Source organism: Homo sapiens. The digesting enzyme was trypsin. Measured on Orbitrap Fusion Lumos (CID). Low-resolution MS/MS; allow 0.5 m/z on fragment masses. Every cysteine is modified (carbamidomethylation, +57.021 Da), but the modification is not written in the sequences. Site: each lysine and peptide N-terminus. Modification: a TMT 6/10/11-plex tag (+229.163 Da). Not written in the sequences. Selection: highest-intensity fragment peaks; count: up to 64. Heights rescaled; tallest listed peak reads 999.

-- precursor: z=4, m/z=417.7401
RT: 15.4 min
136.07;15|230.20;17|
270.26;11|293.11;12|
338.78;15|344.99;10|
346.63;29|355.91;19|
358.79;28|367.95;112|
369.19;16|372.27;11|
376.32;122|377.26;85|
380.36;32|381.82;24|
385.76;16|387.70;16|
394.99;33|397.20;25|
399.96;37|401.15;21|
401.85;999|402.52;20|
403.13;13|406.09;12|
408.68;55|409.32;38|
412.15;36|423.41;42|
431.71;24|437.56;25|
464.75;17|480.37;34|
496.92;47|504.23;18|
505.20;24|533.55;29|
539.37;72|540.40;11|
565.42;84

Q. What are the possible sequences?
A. KEEM[+15.9949]HYK
Certainty: 0.98

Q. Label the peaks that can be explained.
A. 376.32 y1 +K, 539.37 y2 +Y, 412.15 y4++ +M[+15.9949]H, 358.79 b2++ +KE, 423.41 b3++ +E, 496.92 b4++ +M[+15.9949], 565.42 b5++ +H, 540.40 y2 isotope

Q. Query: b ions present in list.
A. b2, b3, b4 and b5.

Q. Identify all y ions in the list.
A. y1, y2 and y4.

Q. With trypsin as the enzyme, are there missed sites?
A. 1 in total, after K1.

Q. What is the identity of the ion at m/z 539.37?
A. m/z 539.37 = y2; the last 2 residues (YK), charge 1+.